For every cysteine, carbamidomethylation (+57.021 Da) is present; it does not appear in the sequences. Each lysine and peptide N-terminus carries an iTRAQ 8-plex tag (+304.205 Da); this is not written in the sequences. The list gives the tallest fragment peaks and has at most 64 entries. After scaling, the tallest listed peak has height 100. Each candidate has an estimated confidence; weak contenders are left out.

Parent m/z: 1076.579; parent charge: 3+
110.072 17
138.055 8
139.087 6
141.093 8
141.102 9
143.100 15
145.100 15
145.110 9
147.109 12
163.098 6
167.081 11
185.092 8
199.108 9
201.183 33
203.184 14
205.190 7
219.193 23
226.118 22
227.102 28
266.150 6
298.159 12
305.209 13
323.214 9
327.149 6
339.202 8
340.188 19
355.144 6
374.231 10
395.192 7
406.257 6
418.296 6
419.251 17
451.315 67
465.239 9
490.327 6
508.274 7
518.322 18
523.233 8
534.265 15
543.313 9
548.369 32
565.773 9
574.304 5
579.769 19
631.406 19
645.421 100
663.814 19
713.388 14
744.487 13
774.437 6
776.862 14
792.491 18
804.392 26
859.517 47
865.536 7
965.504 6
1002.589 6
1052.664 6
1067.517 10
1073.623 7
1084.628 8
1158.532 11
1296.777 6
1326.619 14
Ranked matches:
* THTCPPCPAPELLGGPSVFLFPPK [good]
Mods: only the fixed ones
Monoisotopic mass: 3226.7133 Da
Share of listed intensity explained: 51%
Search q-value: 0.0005
Residues whose order the peaks leave open: T3-C4, P5-C7, P8-A9, P10-E11, L12-L20
Assignments: 645.421 [y3], 451.315 [y1], 548.369 [y2], 227.102 [int. PE], 804.392 [b4], 579.769 [b7++], 340.188 [int. PEL], 663.814 [b9++], 792.491 [y4], 110.072 [imm(H)], 1326.619 [b9], 776.862 [b11++], 305.209 [tag ion], 167.081 [int. PS-H2O], 1158.532 [b7], 323.214 [y3++], 543.313 [b2], 199.108 [int. PE-CO], 523.233 [int. PPCPA], 185.092 [int. PS], 508.274 [int. PAPEL], 395.192 [int. PAPE], 355.144 [int. CPP], 266.150 [int. PAP], 406.257 [b1]

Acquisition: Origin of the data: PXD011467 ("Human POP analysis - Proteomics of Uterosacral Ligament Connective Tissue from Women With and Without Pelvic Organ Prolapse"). organism=Homo sapiens. Conditions of this sample: material: uterosacral ligament connective tissue. The digesting enzyme was trypsin. Instrument = Q Exactive.